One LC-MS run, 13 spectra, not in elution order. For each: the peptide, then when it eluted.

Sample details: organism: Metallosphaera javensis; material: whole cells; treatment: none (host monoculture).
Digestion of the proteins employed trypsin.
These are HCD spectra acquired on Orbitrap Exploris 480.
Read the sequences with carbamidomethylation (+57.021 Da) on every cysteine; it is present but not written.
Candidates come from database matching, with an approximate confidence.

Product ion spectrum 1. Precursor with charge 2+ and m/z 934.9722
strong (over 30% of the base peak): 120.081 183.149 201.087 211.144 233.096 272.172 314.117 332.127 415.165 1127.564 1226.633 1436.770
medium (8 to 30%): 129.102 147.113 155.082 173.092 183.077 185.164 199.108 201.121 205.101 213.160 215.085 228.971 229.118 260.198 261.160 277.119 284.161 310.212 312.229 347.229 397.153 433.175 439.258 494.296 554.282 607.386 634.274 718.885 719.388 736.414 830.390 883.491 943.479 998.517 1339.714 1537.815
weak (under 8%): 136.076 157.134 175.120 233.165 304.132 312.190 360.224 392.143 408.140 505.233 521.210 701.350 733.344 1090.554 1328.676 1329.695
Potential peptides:
1. EAMTPIVEDFELFSLK, probability 0.99
What each peak is:
imm(F) 120.081
y1-18 129.102
y1 147.113
a2 173.092
b2-18 183.077
int(PI-28) 183.149
int(IV-28) 185.164
int(TP) 199.108
b2 201.087
int(MT-28) 205.101
int(PI) 211.144
int(IV) 213.160
int(MT-18) 215.085
int(VE) 229.118
int(MT) 233.096
int(LF-28) 233.165
y2 260.198
int(LF) 261.160
int(FE) 277.119
a3 304.132
int(PIV) 310.212
int(TPI) 312.190
b3-18 314.117
b3 332.127
y3 347.229
int(EDF) 392.143
b4-18 415.165
b4 433.175
int(PIVE) 439.258
y4 494.296
int(DFEL) 505.233
int(PIVED) 554.282
y5 607.386
int(PIVEDF) 701.350
y12(2+) 718.885
y6-17 719.388
y6 736.414
y7 883.491
y8 998.517
y9 1127.564
y10 1226.633
y11 1339.714
y12 1436.770
y13 1537.815
tR = 77.1 min

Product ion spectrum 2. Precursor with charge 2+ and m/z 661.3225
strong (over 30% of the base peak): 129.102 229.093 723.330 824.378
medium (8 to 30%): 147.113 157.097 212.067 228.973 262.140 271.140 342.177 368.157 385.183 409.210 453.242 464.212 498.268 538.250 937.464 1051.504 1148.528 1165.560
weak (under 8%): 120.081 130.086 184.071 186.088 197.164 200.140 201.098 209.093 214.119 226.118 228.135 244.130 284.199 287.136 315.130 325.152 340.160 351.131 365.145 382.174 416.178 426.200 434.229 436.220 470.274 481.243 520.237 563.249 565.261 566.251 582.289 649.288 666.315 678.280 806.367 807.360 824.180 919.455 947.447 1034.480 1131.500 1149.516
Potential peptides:
1. GVNNLTGQEFDK, probability 0.99
What each peak is:
imm(F) 120.081
a2 129.102
y1-17 130.086
y1 147.113
b2 157.097
int(GQ) 186.088
int(NL-28) 200.140
int(NN-28) 201.098
int(VN) 214.119
int(NL) 228.135
int(NN) 229.093
y2-18 244.130
y2 262.140
b3 271.140
int(TGQ) 287.136
int(GQE) 315.130
int(NNL) 342.177
b4-17 368.157
b4 385.183
y3 409.210
int(TGQE) 416.178
a5 470.274
b5-17 481.243
b5 498.268
y4-18 520.237
y4 538.250
b6-17 582.289
y5-17 649.288
y5 666.315
y6 723.330
y7-18 806.367
y7-17 807.360
y7 824.378
y8-18 919.455
y8 937.464
y9-17 1034.480
y9 1051.504
y10-17 1148.528
y10 1165.560
tR = 32.5 min

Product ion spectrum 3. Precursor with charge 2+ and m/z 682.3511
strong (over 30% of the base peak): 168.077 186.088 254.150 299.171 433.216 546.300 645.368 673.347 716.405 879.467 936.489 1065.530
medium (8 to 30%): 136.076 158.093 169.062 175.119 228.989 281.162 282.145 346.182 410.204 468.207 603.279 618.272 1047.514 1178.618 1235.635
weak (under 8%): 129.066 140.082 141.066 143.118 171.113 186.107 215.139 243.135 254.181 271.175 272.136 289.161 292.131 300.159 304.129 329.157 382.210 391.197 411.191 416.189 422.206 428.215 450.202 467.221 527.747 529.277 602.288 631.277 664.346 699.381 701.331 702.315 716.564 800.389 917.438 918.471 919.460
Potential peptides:
1. QGIEGYAVISGNR, probability 0.99
What each peak is:
imm(Y) 136.076
int(GI-28) 143.118
a2 158.093
b2-18 168.077
b2-17 169.062
int(GI) 171.113
y1 175.119
b2 186.088
int(IE-28) 215.139
int(IE) 243.135
a3 271.175
y2-17 272.136
b3-18 281.162
b3-17 282.145
y2 289.161
int(GYA) 292.131
b3 299.171
y3-17 329.157
y3 346.182
int(GYAV) 391.197
b4-18 410.204
b4-17 411.191
y4-17 416.189
b4 428.215
y4 433.216
b5-18 467.221
b5-17 468.207
y5-17 529.277
y5 546.300
b6-17 631.277
y6 645.368
prec-18(2+) 673.347
y7-17 699.381
b7-18 701.331
b7-17 702.315
y7 716.405
b8-18 800.389
y8 879.467
y9-18 918.471
y9-17 919.460
y9 936.489
y10-18 1047.514
y10 1065.530
y11 1178.618
y12 1235.635
tR = 41.4 min

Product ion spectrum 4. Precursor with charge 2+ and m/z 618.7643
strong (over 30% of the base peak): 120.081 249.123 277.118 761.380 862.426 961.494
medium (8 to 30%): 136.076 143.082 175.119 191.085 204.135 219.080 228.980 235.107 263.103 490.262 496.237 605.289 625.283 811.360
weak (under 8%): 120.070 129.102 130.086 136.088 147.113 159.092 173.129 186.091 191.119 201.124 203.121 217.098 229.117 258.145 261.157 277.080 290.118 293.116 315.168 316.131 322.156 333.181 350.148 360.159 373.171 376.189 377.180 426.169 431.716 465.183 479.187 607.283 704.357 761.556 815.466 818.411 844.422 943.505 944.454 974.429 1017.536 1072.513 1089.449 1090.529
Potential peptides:
1. FDYWEYEGK, probability 0.99
What each peak is:
imm(F) 120.081
y1-18 129.102
y1-17 130.086
imm(Y) 136.076
y1 147.113
imm(W) 159.092
y2 204.135
a2 235.107
b2 263.103
y3-18 315.168
y3 333.181
b3 426.169
y4 496.237
y5-18 607.283
y5 625.283
y6 811.360
y7 974.429
y8 1089.449
Likely also present: FEVTGVDISDR (2+, m/z 619.31): y1 175.119, b2 277.118, b3 376.189, y3 377.180, y4 490.262, y5 605.289, y6 704.357, y7 761.380, y8 862.426, y9 961.494
tR = 48.1 min

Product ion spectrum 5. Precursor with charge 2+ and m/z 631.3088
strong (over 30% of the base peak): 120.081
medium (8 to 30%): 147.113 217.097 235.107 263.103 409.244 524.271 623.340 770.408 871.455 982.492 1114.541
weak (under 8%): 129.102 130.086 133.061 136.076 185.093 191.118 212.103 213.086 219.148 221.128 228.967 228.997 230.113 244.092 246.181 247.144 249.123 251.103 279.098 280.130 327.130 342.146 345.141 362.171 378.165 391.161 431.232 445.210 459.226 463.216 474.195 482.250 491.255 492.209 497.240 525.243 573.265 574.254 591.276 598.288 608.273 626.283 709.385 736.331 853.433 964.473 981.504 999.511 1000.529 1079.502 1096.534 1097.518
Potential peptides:
1. FDQTFVDYVK, probability 0.99
What each peak is:
imm(F) 120.081
y1-18 129.102
y1-17 130.086
imm(Y) 136.076
y1 147.113
int(QT-18) 212.103
int(FV-28) 219.148
int(TF-28) 221.128
int(QT) 230.113
a2 235.107
int(DQ) 244.092
y2 246.181
int(FV) 247.144
int(TF) 249.123
int(DY-28) 251.103
b2 263.103
int(DY) 279.098
int(DQT-18) 327.130
int(DQT) 345.141
int(FVD) 362.171
int(VDY) 378.165
b3 391.161
y3 409.244
int(TFVD) 463.216
b4-18 474.195
y8-18(2+) 491.255
b4 492.209
y4 524.271
y5 623.340
y6 770.408
y7 871.455
y8-18 981.504
y8-17 982.492
y8 999.511
y9-18 1096.534
y9-17 1097.518
y9 1114.541
tR = 53.3 min

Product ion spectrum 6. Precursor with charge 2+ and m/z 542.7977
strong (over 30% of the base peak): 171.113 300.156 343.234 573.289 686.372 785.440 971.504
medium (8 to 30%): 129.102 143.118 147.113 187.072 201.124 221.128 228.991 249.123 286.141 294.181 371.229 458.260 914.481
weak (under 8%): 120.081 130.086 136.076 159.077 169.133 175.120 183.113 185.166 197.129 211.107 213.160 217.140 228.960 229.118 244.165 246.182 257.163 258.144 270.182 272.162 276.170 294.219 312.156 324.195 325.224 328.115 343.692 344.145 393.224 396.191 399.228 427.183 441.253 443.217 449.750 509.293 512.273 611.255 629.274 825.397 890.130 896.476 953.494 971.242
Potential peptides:
1. IGEVIDDPVK, probability 0.99
What each peak is:
y1-18 129.102
y1-17 130.086
a2 143.118
y1 147.113
int(GE-28) 159.077
int(PV-28) 169.133
b2 171.113
int(VI-28) 185.166
int(GE) 187.072
int(PV) 197.129
int(EV-28) 201.124
int(EV-18) 211.107
int(VI) 213.160
int(EV) 229.118
y2 246.182
a3 272.162
int(GEV) 286.141
b3 300.156
int(DPV) 312.156
y3-18 325.224
int(DDP) 328.115
y3 343.234
y6(2+) 343.692
int(IDD) 344.145
a4 371.229
y7(2+) 393.224
b4 399.228
int(DDPV) 427.183
int(VIDD) 443.217
y4 458.260
y5 573.289
y6 686.372
y7 785.440
y8-18 896.476
y8 914.481
y9-18 953.494
y9 971.504
tR = 38.5 min

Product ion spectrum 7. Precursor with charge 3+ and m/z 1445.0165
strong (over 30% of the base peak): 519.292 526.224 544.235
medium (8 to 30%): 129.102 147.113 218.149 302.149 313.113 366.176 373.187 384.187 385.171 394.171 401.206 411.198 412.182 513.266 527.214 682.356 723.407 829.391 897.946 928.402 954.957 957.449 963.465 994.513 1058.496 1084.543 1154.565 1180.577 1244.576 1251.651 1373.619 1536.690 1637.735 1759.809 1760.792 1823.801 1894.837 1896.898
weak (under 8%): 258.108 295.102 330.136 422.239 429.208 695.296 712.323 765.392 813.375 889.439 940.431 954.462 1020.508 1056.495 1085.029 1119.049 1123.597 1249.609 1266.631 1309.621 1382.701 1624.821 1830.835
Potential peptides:
1. QGGSVDPATDKPIGTIEQMLESAIAGETYEWTQM[+15.9949]YPGFAK, probability 0.99
What each peak is:
y1-18 129.102
y1 147.113
y2 218.149
int(EQ) 258.108
int(PGF) 302.149
b4-17 313.113
int(PGFA) 373.187
int(DPAT) 385.171
b5-18 411.198
b5-17 412.182
y4 422.239
b5 429.208
int(PATDK) 513.266
y5 519.292
b6-18 526.224
b6-17 527.214
b6 544.235
y6 682.356
b8-17 695.296
b8 712.323
y7-64 765.392
b9 813.375
y7 829.391
b18-17(2+) 889.439
b18(2+) 897.946
b10 928.402
y8-17 940.431
b19-18(2+) 954.462
b19-17(2+) 954.957
y8 957.449
b19(2+) 963.465
b11 1056.495
y9 1058.496
b22-18(2+) 1119.049
b23-18(2+) 1154.565
y10-64 1180.577
y10 1244.576
b13-17 1249.609
b13 1266.631
y11-64 1309.621
y11 1373.619
y12 1536.690
y13 1637.735
y15 1823.801
y16-64 1830.835
y16 1894.837
tR = 79.2 min

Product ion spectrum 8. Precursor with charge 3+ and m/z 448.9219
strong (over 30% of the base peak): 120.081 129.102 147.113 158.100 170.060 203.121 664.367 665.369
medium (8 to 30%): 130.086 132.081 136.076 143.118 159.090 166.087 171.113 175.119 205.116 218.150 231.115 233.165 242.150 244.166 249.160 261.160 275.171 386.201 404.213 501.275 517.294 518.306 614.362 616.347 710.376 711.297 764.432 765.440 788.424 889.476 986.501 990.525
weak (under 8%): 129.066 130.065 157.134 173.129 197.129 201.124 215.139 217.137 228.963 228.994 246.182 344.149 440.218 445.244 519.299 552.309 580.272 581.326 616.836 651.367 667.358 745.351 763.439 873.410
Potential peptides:
1. IGALTTHYEIVK, probability 0.99
What each peak is:
y1-18 129.102
y1-17 130.086
imm(Y) 136.076
a2 143.118
y1 147.113
b2 171.113
b3 242.150
y2 246.182
y6-17(2+) 386.201
y7(2+) 445.244
y9(2+) 552.309
y11(2+) 616.347
y5 651.367
y6 788.424
y7 889.476
b9 986.501
y8 990.525
Likely also present: MVFIEGAK (2+, m/z 447.74): y2 218.150, b2 231.115, y3 275.171, y4 404.213, y6 664.367, y7 763.439
tR = 36.2 min

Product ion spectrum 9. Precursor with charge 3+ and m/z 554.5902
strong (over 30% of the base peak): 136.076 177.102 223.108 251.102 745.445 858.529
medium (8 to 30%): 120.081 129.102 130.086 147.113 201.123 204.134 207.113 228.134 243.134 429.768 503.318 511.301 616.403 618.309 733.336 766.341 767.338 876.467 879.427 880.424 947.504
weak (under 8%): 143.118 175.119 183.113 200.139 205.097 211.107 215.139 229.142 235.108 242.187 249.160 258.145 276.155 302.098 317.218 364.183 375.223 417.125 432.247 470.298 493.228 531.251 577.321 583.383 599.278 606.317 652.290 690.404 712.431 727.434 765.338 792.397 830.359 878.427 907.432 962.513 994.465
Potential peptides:
1. GFLM[+15.9949]HNNVDGEDIGK, probability 0.99
What each peak is:
imm(F) 120.081
y1-18 129.102
y1-17 130.086
y1 147.113
a2 177.102
y2 204.134
b2 205.097
y3 317.218
y4 432.247
y11(2+) 599.278
y6 618.309
y7 733.336
b7 830.359
Likely also present: SYLELKVEK (2+, m/z 554.82): b2 251.102, y2 276.155, y3 375.223, b4 493.228, y4 503.318, b5 606.317, y5 616.403, y6 745.445, y7 858.529, b8 962.513
tR = 31.7 min

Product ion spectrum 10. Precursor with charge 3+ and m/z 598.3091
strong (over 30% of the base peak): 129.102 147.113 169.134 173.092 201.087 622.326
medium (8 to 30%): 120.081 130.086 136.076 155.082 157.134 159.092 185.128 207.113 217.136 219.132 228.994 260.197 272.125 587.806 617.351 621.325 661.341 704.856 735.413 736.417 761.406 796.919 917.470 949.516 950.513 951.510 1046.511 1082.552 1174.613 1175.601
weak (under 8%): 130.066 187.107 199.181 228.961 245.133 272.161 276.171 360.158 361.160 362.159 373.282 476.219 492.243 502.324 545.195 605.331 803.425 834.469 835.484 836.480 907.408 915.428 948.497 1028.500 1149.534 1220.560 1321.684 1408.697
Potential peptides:
1. AEALSFKENWDEILK, probability 0.99
What each peak is:
imm(F) 120.081
y1-18 129.102
y1-17 130.086
y1 147.113
int(AL-28) 157.134
imm(W) 159.092
a2 173.092
int(AL) 185.128
b2 201.087
y2 260.197
b3 272.125
int(ALS) 272.161
int(FK) 276.171
y3 373.282
int(SFKE) 492.243
y4 502.324
int(ENWD) 545.195
y9(2+) 587.806
y5 617.351
y10(2+) 661.341
y11(2+) 704.856
y12(2+) 761.406
y13(2+) 796.919
y6 803.425
y7 917.470
y8-18 1028.500
y8 1046.511
y9 1174.613
y10 1321.684
y11 1408.697
tR = 59.4 min

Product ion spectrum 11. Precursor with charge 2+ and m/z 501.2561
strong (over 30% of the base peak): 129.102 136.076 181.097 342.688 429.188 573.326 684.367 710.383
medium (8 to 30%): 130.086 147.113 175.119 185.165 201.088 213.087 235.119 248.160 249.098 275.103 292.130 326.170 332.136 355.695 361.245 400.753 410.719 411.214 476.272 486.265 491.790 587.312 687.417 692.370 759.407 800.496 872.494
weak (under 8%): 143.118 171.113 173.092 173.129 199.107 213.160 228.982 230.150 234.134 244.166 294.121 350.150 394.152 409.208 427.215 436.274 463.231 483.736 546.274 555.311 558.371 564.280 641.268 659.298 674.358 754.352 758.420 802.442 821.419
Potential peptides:
1. YQHPDLTK, probability 0.99
What each peak is:
y1-18 129.102
y1-17 130.086
imm(Y) 136.076
y1 147.113
int(PD) 213.087
y2-18 230.150
int(HP) 235.119
y2 248.160
b2-17 275.103
b2 292.130
int(PDL) 326.170
y6(2+) 355.695
y3 361.245
y7-18(2+) 410.719
y7-17(2+) 411.214
b3 429.188
int(HPDL) 463.231
y4 476.272
y5-18 555.311
y5 573.326
b5 641.268
y6-18 692.370
y6 710.383
b6 754.352
y7-17 821.419
tR = 19.6 min

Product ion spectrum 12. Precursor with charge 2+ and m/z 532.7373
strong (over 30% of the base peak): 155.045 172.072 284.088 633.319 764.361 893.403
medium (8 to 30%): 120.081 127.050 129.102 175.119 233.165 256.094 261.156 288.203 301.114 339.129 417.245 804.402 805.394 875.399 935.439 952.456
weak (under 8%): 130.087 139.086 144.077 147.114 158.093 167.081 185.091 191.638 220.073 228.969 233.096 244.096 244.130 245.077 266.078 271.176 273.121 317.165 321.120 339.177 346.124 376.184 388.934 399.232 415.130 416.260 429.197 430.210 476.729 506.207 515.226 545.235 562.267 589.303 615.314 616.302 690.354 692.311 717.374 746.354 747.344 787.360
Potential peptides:
1. GNEMTDELR, probability 0.99
What each peak is:
a2 144.077
b2-17 155.045
y1-17 158.093
b2 172.072
y1 175.119
int(MT) 233.096
int(DE) 245.077
y2-17 271.176
a3 273.121
b3-17 284.088
y2 288.203
b3 301.114
y5(2+) 317.165
int(TDE) 346.124
y3-18 399.232
b4-17 415.130
y3 417.245
y5-18 615.314
y5 633.319
y6-18 746.354
y6 764.361
y7-18 875.399
y7 893.403
tR = 28.1 min

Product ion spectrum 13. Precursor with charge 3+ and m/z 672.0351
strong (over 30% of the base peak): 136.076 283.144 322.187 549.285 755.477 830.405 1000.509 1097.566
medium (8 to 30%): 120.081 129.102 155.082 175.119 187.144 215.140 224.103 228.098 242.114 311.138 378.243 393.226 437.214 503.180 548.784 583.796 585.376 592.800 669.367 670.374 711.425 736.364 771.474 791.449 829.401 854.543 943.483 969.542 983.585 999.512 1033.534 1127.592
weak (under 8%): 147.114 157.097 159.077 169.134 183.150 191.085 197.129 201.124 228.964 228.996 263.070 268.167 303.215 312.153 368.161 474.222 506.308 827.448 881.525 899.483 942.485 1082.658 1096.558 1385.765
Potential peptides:
1. TLM[+15.9949]APVDSTVEVPIIEKR, probability 0.99
What each peak is:
y1 175.119
a2 187.144
b2-18 197.129
b2 215.140
y2 303.215
y6(2+) 378.243
y6 755.477
y14(2+) 791.449
y7 854.543
y8 983.585
y9 1082.658
y12 1385.765
Likely also present: ASSPGLCYIAFR (2+, m/z 671.34): b2 159.077, y2 322.187, y3 393.226, y4 506.308, y6 829.401, y7 942.485, y8 999.512, y9 1096.558
tR = 52.5 min